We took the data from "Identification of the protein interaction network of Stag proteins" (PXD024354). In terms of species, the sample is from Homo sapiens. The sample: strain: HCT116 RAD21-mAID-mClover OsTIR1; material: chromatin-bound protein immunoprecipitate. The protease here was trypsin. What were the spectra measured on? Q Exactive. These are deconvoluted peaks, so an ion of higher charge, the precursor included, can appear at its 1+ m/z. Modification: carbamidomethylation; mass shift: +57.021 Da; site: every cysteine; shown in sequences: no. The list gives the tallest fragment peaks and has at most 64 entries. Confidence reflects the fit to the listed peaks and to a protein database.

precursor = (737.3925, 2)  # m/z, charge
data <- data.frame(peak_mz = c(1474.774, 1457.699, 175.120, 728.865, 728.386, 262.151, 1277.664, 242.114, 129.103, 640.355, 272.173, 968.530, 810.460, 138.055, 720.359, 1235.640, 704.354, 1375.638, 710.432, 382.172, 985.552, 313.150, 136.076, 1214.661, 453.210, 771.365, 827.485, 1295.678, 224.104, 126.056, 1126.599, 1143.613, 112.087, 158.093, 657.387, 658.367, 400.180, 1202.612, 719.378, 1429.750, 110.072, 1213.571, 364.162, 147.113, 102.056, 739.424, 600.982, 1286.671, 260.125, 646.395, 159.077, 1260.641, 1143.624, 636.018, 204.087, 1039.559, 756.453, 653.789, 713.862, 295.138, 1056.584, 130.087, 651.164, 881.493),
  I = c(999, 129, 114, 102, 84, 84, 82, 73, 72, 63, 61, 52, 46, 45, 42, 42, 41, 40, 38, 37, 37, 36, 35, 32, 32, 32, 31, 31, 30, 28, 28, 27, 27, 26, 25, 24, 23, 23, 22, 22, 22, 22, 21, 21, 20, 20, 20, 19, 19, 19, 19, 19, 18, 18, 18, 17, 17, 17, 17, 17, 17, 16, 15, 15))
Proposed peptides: {"ASTASASAAVSAARPR": "99%"}
Chemical formula: C59H104N22O22
Calculated monoisotopic mass: 1472.7696 Da
Bond coverage: 10 of 15
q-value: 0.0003
Measured neutral mass: 1472.770 Da
Order taken from the database: A1-S2, S7-A8, S11-R14
Assignments:
175.120,y1
272.173,y2
657.387,y6
756.453,y7
827.485,y8
985.552,y10
1056.584,y11
1143.624,y12
1214.661,y13
658.367,y14++
159.077,b2
260.125,b3
1202.612,b14
158.093,y1-NH3
640.355,y6-NH3
739.424,y7-NH3
810.460,y8-NH3
881.493,y9-NH3
968.530,y10-NH3
1039.559,y11-NH3
1126.599,y12-NH3
242.114,b3-H2O
313.150,b4-H2O
400.180,b5-H2O
728.386,precursor-H2O++
112.087,imm(R-NH3)